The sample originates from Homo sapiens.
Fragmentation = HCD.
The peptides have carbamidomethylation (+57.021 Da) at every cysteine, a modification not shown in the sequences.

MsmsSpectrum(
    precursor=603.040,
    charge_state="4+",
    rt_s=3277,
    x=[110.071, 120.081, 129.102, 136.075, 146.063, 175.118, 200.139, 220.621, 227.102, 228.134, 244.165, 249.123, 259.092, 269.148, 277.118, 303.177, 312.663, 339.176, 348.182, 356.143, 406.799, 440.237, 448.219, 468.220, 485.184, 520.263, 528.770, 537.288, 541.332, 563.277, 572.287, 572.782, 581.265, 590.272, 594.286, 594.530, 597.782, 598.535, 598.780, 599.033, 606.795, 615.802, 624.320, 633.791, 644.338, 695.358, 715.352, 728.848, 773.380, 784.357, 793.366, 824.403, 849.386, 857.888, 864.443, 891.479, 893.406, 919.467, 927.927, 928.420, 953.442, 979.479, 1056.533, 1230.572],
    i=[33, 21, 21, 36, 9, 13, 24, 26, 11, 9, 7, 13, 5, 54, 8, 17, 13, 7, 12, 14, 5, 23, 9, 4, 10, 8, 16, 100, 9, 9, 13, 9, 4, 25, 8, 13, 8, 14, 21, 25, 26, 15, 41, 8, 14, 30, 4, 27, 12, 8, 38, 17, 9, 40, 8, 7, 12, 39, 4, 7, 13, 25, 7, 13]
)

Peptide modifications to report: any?
Yes. The peptide carries the following: acetylation on the N-terminus.

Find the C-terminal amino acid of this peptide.
Arginine [R].

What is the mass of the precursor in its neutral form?
M = (m/z − 1.00728) × 4 = 2408.131 Da.

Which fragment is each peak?
y1: 175.118
y2: 303.177
y3: 440.237
y3++: 220.621
y4: 537.288
y4++: 269.148
y5: 624.320
y5++: 312.663
y6: 695.358
y6++: 348.182
y7: 824.403
y8: 953.442
y10++: 590.272
y11++: 633.791
b7: 919.467
b8: 1056.533
b8++: 528.770
b9++: 572.287
b10++: 615.802
b12++: 728.848
b13++: 793.366
b14++: 857.888
b15++: 893.406
y4-NH3: 520.263
y6-H2O++: 339.176
y8-H2O++: 468.220
y10-H2O++: 581.265
b9-H2O++: 563.277
b10-H2O++: 606.795
b13-H2O++: 784.357
b14-NH3++: 849.386
b16-H2O++: 927.927
b16-NH3++: 928.420
a1: 146.063
a7: 891.479
precursor-H2O++++: 598.535
precursor-NH3++++: 598.780
internal-PE: 227.102
internal-EE: 259.092
internal-PEE: 356.143
internal-PEEE: 485.184
imm H: 110.071
imm F: 120.081
precursor-NH3++++ iso1: 599.033

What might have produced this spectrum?
[Acetyl]-MLFRLSEHSSPEEEASPHQR (90%)

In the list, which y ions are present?
y1, y2, y3, y4, y5, y6, y7, y8, y10 and y11.

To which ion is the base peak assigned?
The annotation at m/z 537.288 is y4, which stands for the last 4 residues (PHQR), charge 1+.

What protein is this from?
Protein phosphatase 1 regulatory subunit 1B (PPP1R1B, Q9UD71), residues 37 to 56.

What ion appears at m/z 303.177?
At m/z 303.177: y2, corresponding to the last 2 residues (QR), charge 1+.